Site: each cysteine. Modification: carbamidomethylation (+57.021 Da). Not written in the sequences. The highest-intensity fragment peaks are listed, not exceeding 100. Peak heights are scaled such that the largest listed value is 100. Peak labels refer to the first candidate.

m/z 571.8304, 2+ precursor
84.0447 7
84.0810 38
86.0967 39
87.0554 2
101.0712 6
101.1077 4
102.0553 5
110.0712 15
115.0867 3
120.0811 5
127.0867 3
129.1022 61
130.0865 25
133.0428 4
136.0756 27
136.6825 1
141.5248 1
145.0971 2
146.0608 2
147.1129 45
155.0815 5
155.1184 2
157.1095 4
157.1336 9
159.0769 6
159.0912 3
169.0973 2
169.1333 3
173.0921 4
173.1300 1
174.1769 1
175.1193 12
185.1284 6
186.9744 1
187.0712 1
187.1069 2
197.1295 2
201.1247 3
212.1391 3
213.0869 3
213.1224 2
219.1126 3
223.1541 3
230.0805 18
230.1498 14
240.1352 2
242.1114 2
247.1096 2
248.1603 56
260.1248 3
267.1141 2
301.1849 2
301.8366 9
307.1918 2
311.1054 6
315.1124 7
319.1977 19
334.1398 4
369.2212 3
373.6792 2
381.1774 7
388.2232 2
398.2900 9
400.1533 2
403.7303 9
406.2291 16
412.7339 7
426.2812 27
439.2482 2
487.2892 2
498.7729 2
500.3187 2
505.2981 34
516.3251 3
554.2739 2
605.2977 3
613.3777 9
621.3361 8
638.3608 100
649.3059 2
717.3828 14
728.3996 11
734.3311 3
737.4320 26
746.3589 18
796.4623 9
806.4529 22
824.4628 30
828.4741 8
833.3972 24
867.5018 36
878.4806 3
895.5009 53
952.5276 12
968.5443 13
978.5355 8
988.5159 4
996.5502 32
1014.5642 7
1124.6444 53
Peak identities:
147.1129 y1
248.1603 y2
319.1977 y3
406.2291 y4
505.2981 y5
717.3828 y7
426.2812 b4
638.3608 b6
737.4320 b7
369.2212 b7^2+
824.4628 b8
412.7339 b8^2+
895.5009 b9
996.5502 b10
498.7729 b10^2+
129.1022 y1-H2O
130.0865 y1-NH3
230.1498 y2-H2O
301.1849 y3-H2O
388.2232 y4-H2O
487.2892 y5-H2O
968.5443 y10-H2O
621.3361 b6-NH3
806.4529 b8-H2O
403.7303 b8-H2O^2+
878.4806 b9-NH3
439.2482 b9-H2O^2+
978.5355 b10-H2O
398.2900 a4
796.4623 a8
867.5018 a9
145.0971 internal-AT-CO
155.0815 internal-AT-H2O
159.0769 internal-SA
169.0973 internal-VS-H2O
173.0921 internal-AT
187.1069 internal-VS
213.0869 internal-PD
242.1114 internal-SAT-H2O
260.1248 internal-SAT
84.0810 imm K-NH3
86.0967 imm L/I
101.1077 imm K
Candidate: RVGIPDVSATK - very high
Modified residues: none
Precursor mass error: +0.6 ppm
Share of listed intensity explained: 69%
Protein: FHF complex subunit HOOK-interacting protein C-terminal domain-containing protein (SMACR_07965, A0A8S8ZMQ1)
Position in protein: 895-905
Organism: Sordaria macrospora
Precursor neutral mass: 1141.646 Da
Residues whose order the peaks leave open: R1-I4, P5-D6

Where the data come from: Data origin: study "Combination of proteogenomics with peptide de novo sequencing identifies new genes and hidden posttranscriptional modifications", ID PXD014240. The sample is from Sordaria macrospora. Digestion of the proteins employed trypsin.